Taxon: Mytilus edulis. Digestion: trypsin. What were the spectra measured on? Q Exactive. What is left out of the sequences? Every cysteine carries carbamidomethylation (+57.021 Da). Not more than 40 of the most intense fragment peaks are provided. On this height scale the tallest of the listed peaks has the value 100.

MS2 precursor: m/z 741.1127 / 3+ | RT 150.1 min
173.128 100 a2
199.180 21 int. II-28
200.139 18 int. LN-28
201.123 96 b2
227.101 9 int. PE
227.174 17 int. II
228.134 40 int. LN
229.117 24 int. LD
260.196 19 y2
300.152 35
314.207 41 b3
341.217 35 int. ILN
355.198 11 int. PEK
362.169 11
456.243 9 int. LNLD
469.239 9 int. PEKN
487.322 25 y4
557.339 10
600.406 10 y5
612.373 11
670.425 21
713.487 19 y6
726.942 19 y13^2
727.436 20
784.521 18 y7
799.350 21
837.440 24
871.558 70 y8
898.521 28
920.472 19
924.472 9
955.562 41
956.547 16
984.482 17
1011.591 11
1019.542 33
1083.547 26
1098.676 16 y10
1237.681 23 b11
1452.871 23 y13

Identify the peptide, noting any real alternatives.
SIILNLDPEKNISALLNILK, very strong, 99%